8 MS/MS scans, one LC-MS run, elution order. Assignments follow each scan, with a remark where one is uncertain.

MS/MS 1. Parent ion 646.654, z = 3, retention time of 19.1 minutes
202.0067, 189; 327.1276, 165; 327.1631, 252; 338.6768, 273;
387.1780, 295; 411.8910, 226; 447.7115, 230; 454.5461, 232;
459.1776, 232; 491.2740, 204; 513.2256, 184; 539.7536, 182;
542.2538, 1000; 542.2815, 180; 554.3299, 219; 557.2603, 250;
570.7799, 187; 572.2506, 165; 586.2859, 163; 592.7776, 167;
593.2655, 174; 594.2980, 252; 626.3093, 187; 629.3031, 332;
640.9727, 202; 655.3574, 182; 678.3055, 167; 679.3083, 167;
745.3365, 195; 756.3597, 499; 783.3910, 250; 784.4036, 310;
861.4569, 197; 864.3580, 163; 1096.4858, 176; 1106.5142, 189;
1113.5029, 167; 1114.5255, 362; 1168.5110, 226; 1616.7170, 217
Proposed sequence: no confident match

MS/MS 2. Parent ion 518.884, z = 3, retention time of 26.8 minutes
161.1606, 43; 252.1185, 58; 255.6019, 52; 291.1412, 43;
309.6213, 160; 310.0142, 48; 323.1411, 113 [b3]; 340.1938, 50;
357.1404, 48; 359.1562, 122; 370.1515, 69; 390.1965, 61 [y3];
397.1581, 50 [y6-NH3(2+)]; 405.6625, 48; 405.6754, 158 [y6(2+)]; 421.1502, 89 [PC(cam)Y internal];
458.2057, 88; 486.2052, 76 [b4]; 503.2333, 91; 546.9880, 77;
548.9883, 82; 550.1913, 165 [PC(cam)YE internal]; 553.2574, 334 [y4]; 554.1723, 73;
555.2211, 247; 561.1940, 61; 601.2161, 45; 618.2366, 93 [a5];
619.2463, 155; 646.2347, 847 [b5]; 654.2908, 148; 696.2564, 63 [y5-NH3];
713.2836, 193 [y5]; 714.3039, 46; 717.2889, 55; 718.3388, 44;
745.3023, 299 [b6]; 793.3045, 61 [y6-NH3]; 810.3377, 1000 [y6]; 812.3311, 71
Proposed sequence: (cam)-GAHYC(cam)VPC(cam)YENK [0.50]; GAH(cam)YC(cam)VPC(cam)YENK [0.20]

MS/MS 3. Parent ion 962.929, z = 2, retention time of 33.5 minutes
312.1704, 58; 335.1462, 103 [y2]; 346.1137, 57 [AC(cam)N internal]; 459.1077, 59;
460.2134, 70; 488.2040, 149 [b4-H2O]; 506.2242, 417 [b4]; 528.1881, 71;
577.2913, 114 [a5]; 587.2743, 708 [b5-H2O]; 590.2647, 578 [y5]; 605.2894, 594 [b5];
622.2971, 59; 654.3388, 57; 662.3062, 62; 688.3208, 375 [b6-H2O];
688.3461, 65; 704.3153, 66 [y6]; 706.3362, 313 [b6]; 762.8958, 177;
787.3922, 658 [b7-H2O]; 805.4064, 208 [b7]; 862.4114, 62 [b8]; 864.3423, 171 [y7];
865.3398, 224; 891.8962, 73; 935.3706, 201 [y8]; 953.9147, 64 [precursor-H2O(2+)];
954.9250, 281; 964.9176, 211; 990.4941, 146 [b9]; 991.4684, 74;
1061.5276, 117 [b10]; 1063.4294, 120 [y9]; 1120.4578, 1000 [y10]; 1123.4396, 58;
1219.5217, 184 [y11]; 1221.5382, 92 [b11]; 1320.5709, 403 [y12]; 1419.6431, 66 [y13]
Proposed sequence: (cam)-SPYTVTVGQAC(cam)NPSAC(cam)R [0.75]

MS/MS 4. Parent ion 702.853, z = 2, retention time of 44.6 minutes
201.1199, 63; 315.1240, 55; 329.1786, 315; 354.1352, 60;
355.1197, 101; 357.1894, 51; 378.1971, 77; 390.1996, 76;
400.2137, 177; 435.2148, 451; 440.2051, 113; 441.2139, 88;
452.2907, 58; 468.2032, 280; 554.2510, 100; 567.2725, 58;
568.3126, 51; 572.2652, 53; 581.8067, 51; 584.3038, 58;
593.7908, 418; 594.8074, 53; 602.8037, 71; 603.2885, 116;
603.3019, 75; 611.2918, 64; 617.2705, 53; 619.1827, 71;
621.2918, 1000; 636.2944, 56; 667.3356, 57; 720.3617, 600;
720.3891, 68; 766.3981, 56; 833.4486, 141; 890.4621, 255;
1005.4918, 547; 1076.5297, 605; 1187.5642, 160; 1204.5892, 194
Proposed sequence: no reliable match

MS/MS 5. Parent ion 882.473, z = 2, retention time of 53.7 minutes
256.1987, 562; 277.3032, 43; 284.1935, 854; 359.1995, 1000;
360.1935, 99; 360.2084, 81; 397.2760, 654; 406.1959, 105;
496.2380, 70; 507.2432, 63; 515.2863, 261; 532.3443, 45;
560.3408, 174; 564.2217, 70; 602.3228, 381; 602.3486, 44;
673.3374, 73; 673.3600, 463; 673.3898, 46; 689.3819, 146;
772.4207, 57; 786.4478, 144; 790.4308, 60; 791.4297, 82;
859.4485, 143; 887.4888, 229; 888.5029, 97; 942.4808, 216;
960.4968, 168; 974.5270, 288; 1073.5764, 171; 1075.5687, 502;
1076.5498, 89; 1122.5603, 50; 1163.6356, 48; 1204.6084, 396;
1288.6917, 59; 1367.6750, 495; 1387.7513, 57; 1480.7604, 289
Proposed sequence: unassigned

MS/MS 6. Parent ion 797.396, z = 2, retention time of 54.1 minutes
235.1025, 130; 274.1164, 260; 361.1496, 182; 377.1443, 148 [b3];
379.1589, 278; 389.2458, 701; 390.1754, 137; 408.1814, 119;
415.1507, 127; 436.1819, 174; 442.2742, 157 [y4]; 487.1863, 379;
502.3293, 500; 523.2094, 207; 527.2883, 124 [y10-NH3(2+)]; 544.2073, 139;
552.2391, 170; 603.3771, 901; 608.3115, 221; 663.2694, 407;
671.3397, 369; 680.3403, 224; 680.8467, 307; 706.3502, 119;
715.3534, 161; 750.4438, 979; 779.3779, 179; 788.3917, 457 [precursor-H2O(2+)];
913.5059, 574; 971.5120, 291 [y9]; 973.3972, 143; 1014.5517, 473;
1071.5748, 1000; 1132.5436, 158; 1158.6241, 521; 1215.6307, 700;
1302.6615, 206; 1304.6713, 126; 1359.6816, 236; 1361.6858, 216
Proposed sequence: (cam)-FGDFVSDEVVAPVR [0.35]

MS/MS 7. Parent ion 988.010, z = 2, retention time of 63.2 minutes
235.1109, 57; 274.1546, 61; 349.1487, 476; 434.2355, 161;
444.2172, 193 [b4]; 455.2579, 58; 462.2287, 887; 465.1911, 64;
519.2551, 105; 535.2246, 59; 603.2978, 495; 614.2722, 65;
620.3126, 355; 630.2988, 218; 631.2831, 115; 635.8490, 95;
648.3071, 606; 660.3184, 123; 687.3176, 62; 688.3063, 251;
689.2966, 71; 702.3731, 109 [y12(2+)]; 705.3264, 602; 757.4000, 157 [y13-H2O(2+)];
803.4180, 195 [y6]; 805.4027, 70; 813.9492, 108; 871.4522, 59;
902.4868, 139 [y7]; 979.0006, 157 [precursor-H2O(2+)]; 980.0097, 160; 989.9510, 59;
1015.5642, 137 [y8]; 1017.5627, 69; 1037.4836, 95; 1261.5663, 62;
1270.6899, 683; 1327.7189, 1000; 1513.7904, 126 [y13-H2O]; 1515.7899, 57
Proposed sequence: (cam)-SIGEKTEASLVWFTPPR [0.30]

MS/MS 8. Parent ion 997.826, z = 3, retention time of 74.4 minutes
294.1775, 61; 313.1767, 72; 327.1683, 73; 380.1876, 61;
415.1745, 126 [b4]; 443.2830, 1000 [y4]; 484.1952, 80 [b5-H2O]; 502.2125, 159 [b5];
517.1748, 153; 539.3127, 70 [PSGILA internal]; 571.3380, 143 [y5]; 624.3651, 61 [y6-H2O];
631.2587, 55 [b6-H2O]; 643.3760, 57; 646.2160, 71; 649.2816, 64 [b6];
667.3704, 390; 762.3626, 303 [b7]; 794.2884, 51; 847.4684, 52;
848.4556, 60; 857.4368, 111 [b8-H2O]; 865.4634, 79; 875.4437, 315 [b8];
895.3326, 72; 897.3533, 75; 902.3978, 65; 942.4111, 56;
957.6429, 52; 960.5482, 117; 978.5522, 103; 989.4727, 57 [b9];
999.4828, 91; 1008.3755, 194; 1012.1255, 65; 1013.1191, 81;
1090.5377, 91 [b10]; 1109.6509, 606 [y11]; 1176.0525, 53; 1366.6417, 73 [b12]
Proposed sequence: EEGVSFLINTFEGGGC(cam)GQPSGILAQPTLL [0.90]
Modifications: carbamidomethylation on C16
Theoretical neutral mass: 2990.4695 Da
Share of listed intensity explained: 60%
Bond coverage: 11 of 28
Residues whose order the peaks leave open: E1-V4, F11-E12, G13-Q18, P19-A24, P26-L29

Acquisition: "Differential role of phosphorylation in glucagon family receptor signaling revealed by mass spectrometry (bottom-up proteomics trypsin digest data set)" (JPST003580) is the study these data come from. Organism(s): Homo sapiens. Sample conditions: strain: FreeStyle 293-F; material: cells; treatment: vehicle (DMSO); time: 10 min. Digestion enzyme: trypsin.